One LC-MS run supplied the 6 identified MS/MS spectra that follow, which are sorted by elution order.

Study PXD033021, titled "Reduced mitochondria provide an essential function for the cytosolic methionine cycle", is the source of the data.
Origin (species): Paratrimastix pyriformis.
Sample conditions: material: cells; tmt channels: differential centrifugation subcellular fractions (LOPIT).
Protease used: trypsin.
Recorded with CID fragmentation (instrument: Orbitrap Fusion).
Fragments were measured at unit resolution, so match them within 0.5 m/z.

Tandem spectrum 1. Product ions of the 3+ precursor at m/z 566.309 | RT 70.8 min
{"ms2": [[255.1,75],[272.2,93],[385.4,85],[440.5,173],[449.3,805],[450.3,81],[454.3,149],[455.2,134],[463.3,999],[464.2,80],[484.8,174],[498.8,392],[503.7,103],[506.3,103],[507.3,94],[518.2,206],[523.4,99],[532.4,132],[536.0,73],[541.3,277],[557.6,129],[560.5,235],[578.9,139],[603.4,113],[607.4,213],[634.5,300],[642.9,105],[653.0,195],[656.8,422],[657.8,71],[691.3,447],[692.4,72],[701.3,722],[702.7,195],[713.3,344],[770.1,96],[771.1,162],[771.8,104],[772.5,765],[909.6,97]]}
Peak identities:
  255.1 y2-NH3+
  272.2 y2+
  385.4 y3+
  454.3 b6-H2O++
  463.3 b6++
  498.8 b7++
  503.7 y9++
  506.3 b2+
  523.4 y5-H2O+ or y10-H2O++
  532.4 y10++
  541.3 y5+
  560.5 prec-H2O+++
  578.9 b8++
  607.4 b9++
  634.5 b3+
  653.0 y12++
  656.8 b10++
  691.3 b4+
  692.4 b4+ isotope
  701.3 y6+
  713.3 b11++
  772.5 y7+
  909.6 y8+
Sequence: (+229.16)-YIQGPHAC(+57.02)GVIPR
Certainty: 99%
Competing matches: none
Modifications: a TMT 6/10/11-plex tag on the N-terminus and carbamidomethylation on C8; Calculated mass: 1695.9082 Da; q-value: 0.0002; Species: Paratrimastix pyriformis; Residues the ladder does not order: P12-R13

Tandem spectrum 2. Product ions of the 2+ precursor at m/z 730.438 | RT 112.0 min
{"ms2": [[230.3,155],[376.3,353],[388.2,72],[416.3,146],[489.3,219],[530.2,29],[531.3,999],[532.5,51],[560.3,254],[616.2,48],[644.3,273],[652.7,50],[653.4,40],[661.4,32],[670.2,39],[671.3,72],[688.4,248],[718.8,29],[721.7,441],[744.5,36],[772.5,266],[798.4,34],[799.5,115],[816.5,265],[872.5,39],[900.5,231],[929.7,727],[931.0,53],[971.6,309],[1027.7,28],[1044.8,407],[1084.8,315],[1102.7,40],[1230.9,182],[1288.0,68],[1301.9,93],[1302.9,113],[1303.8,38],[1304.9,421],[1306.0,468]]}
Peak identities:
  376.3 y1+
  388.2 a1+
  416.3 b1+
  489.3 y2+
  531.3 b2+
  532.5 b2+ isotope
  560.3 y3+
  644.3 b3+
  688.4 y4+
  721.7 prec-H2O++
  744.5 a4+
  772.5 b4+
  799.5 y5-NH3+
  816.5 y5+
  872.5 a5+
  900.5 b5+
  929.7 y6+
  971.6 b6+
  1027.7 y7-NH3+
  1044.8 y7+
  1084.8 b7+
Sequence: (+229.16)-WDIQQALK(+229.16)
Certainty: 99%
Competing matches: none
Modifications: a TMT 6/10/11-plex tag on the N-terminus and a TMT 6/10/11-plex tag on K8; Calculated mass: 1458.8600 Da; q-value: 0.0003; Species: Paratrimastix pyriformis; Residues the ladder does not order: none

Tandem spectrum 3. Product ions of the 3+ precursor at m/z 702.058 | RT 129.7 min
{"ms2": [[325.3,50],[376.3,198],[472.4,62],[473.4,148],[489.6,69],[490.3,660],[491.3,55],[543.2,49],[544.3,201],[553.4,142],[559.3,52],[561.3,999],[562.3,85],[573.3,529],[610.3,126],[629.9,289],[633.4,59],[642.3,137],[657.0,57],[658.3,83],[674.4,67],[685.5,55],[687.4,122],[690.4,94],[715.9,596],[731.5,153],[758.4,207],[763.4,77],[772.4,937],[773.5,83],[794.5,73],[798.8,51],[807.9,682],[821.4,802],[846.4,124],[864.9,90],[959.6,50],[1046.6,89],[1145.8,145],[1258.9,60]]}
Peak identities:
  376.3 y1+
  473.4 y2-NH3+
  490.3 y2+
  491.3 y2+ isotope
  544.3 y3-NH3+
  561.3 y3+
  562.3 y3+ isotope
  573.3 b7++
  629.9 b8++
  633.4 y10-H2O++
  642.3 y10++
  658.3 b3+
  674.4 y4+
  687.4 b9++
  715.9 b10++
  731.5 y5+
  763.4 b11-H2O++
  772.4 b11++
  807.9 b12++
  821.4 b4+
  846.4 y6+
  864.9 b13++
  959.6 y7+
  1046.6 b6+
  1258.9 b8+
Sequence: (+229.16)-NQWYPQVLDGIANK(+229.16)
Certainty: 99%
Competing matches: none
Modifications: a TMT 6/10/11-plex tag on the N-terminus and a TMT 6/10/11-plex tag on K14; Calculated mass: 2103.1519 Da; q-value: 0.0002; Species: Paratrimastix pyriformis; Residues the ladder does not order: N1-W3, P5-Q6

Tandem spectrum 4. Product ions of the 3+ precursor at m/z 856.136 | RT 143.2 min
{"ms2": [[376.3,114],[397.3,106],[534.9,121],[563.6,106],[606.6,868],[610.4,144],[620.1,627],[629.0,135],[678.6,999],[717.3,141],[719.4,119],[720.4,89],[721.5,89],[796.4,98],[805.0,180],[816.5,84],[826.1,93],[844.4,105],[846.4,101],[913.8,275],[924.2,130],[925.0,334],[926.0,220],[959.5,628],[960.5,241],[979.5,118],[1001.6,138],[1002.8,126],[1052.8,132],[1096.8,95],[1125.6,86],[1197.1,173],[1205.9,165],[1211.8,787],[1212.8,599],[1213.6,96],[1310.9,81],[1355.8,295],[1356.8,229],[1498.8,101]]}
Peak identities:
  606.6 y12++
  629.0 b10++
  678.6 b11++
  717.3 b5+ or y7+
  816.5 y8+
  846.4 b6+
  959.5 b7+
  960.5 b7+ isotope
  1001.6 y10+
  1125.6 b9-H2O+
  1197.1 b22++
  1211.8 y12+
  1212.8 y12+ isotope
  1310.9 y13+
  1355.8 b11+
  1356.8 b11+ isotope
Sequence: (+229.16)-VEDGSEIPSLVPIGQVDGGTLVR
Certainty: 90%
Competing matches: none
Modifications: a TMT 6/10/11-plex tag on the N-terminus; Calculated mass: 2565.3853 Da; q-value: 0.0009; Species: Paratrimastix pyriformis; Residues the ladder does not order: V1-E6, P8-L10, P12-I13, G14-Q15, V16-V22

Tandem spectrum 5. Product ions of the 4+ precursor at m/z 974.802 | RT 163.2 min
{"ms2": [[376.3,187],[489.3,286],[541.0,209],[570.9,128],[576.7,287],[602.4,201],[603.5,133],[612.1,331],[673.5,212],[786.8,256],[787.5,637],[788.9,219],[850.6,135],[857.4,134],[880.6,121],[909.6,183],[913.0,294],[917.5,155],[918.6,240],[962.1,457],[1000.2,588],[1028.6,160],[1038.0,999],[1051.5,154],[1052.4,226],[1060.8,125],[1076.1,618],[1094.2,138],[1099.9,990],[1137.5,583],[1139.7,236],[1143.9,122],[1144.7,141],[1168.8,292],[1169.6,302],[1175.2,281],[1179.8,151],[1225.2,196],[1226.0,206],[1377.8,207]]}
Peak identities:
  376.3 y1+
  489.3 y2+
  602.4 y3+
  612.1 b9++
  673.5 y4+
  786.8 b17+++
  787.5 y5+
  917.5 b6+
  918.6 b21+++
  1099.9 y16++
  1143.9 b16++ or y8+
  1225.2 y18++
Sequence: (+229.16)-DELAC(+57.02)VYAALILHDDK(+229.16)APISVENINAILK(+229.16)
Certainty: 90%
Competing matches: none
Modifications: a TMT 6/10/11-plex tag on the N-terminus, carbamidomethylation on C5, a TMT 6/10/11-plex tag on K16 and a TMT 6/10/11-plex tag on K29; Calculated mass: 3895.1737 Da; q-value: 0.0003; Species: Paratrimastix pyriformis; Residues the ladder does not order: D1-V6, Y7-A9, L12-H13, D14-A17, P18-V21, E22-I24

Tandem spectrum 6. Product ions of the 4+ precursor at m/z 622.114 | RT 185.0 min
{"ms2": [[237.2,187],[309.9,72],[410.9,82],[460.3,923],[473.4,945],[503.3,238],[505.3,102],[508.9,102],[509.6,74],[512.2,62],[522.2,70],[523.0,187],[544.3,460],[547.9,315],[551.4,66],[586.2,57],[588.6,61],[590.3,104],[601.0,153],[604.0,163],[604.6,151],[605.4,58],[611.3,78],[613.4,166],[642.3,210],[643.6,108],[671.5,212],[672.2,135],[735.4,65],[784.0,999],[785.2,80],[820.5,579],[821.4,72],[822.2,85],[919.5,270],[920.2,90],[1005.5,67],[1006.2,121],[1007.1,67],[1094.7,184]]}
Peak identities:
  237.2 y2++
  309.9 b4++
  410.9 b6++
  460.3 b7++
  473.4 y2+
  505.3 b3+
  508.9 b8++
  522.2 y8++
  544.3 y3+
  601.0 b10++
  643.6 y10++ or y4+
  735.4 y12++
  784.0 y13++
  820.5 b6+
  821.4 b6+ isotope
  822.2 b14++
  919.5 b7+
Sequence: (+229.16)-FAGLSDVPLAIEEALSVAPK(+229.16)
Certainty: 90%
Competing matches: none
Modifications: a TMT 6/10/11-plex tag on the N-terminus and a TMT 6/10/11-plex tag on K20; Calculated mass: 2484.4245 Da; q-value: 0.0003; Species: Paratrimastix pyriformis; Residues the ladder does not order: F1-G3, S5-D6, L9-A10, I11-E12, E13-A14, L15-V17, P19-K20